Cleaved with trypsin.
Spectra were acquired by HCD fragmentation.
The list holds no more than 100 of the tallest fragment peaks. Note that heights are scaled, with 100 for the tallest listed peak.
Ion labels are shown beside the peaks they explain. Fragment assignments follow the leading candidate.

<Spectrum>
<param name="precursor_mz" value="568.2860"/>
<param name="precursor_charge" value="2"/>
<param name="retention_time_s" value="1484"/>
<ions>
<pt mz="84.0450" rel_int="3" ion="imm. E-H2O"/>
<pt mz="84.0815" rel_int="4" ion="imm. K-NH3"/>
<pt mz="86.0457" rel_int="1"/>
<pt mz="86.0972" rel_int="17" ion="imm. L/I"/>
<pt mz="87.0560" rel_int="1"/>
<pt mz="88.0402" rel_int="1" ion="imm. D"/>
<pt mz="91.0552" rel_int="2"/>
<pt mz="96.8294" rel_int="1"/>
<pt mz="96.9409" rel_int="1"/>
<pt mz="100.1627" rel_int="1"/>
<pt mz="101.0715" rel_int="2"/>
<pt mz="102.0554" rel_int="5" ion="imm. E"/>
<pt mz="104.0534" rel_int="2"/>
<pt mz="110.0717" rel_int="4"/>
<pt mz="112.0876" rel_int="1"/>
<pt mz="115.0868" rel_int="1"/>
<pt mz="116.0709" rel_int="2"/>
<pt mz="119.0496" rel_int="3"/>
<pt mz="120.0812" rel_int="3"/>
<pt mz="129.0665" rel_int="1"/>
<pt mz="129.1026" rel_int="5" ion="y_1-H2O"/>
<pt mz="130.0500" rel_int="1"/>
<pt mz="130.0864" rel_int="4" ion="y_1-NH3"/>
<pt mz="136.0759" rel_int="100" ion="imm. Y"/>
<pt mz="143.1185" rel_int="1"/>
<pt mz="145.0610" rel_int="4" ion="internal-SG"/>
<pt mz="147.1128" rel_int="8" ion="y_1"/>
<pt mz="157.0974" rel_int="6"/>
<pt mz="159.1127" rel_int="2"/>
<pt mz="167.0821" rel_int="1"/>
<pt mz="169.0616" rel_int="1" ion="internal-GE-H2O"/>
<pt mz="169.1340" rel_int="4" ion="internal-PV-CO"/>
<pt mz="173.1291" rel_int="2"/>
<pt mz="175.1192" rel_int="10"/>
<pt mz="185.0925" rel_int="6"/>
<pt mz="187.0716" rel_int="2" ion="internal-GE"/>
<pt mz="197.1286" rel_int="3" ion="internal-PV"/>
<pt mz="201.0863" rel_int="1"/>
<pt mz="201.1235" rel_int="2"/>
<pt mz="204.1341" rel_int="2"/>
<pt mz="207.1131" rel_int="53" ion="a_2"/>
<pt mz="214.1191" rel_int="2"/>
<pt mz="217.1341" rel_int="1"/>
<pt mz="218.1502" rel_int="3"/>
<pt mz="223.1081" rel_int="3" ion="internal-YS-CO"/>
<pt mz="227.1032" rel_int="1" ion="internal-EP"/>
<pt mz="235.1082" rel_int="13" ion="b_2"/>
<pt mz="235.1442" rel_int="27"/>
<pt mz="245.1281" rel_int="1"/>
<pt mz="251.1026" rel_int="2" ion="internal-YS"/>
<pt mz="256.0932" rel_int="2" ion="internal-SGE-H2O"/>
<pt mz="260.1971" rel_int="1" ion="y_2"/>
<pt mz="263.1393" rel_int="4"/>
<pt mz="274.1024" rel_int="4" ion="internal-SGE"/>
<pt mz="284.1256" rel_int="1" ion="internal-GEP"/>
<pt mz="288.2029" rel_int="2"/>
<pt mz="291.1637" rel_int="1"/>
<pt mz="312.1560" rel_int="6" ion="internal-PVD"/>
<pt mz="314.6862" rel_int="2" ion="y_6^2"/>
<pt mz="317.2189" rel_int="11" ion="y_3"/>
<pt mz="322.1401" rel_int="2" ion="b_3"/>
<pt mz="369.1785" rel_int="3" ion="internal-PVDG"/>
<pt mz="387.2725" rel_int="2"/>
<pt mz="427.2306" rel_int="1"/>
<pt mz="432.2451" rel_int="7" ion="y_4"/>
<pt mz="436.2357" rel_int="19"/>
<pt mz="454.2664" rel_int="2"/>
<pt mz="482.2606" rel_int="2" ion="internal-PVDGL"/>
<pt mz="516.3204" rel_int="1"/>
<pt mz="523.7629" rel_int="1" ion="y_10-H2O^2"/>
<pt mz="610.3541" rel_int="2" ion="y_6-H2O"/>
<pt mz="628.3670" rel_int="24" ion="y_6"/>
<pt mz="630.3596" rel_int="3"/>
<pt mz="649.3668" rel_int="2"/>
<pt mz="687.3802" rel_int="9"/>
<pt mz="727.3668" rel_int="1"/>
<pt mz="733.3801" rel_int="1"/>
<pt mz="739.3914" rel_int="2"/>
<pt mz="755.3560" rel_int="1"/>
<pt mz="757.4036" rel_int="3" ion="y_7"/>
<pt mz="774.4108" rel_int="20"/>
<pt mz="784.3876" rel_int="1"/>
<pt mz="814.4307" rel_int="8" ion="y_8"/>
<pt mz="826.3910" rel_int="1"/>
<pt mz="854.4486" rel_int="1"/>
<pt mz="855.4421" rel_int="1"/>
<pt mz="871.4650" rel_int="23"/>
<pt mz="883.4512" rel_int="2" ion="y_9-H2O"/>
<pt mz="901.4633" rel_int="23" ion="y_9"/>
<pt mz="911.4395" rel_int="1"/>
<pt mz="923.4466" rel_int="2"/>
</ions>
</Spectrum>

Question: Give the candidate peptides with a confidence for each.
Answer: AYSGEPVDGLK (confident)

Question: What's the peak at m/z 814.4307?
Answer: m/z 814.4307 is y_8: the last 8 residues (GEPVDGLK), charge 1+.

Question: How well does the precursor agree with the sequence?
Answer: Taking 568.2851 as the calculated m/z, the error equals +1.5 ppm.

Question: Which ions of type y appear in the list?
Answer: y1, y2, y3, y4, y6, y7, y8 and y9.